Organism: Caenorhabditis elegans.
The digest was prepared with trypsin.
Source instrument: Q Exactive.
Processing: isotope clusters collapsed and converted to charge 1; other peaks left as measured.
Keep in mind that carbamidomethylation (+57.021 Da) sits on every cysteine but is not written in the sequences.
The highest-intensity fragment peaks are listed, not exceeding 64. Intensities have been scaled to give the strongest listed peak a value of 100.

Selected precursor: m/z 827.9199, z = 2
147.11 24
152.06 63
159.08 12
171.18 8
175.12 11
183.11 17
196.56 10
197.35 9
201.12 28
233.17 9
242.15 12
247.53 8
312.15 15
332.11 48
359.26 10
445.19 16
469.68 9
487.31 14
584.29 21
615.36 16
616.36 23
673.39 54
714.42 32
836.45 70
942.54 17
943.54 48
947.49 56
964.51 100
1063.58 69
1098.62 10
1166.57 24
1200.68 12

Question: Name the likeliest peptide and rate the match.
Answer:
  LSEDFVQYGEQVLK, 0.99

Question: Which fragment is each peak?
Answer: y1 = 147.11, y3 = 359.26, y5 = 616.36, y6 = 673.39, y7 = 836.45, y8 = 964.51, y9 = 1063.58, b2 = 201.12, b4 = 445.19, y8-NH3 = 947.49, b2-H2O = 183.11, b3-H2O = 312.15, SED internal = 332.11

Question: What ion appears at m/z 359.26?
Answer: The ion at m/z 359.26 is y3, corresponding to the last 3 residues (VLK), charge 1+.

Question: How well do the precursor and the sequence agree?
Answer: +0.1 ppm, based on a calculated m/z of 827.9198.